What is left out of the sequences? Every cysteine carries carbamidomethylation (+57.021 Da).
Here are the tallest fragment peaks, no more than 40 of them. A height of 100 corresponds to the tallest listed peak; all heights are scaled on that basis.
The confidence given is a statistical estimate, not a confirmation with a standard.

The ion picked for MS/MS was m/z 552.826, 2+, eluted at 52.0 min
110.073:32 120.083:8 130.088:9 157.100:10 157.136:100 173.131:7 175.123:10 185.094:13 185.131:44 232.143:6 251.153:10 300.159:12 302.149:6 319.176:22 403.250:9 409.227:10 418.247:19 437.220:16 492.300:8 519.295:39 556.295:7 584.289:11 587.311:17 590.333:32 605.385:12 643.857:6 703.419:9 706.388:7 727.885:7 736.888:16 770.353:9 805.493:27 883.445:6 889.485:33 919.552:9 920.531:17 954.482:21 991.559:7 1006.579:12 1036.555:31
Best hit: LADPSLFLTK
Posterior probability: 90%
Modifications: none | Calculated monoisotopic mass: 1103.6227 Da | Cleavages seen: 3 of 9 | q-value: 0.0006 | Precursor neutral mass: 1103.637 Da | Residues whose order the peaks leave open: P4-K10
Fragment assignments: y7 = 805.49 | y7++ = 403.25 | y9 = 991.56 | b2 = 185.13 | b3 = 300.16 | y1-NH3 = 130.09 | a2 = 157.14 | imm(F) = 120.08
Probable second peptide in the scan: ALADLHFGEIATVSGR [z=3] - y2 = 232.14 | y3 = 319.18 | y4 = 418.25 | y5 = 519.30 | y6 = 590.33 | y7 = 703.42 | y9 = 889.49 | b9 = 954.48 | y10 = 1036.56

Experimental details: Conditions of this sample: material: bacterial cells; medium: meat simulation medium; time: exponential growth phase. Proteolysis was carried out with trypsin. Mass spectrometer: Q Exactive HF-X. Fragmentation method: HCD.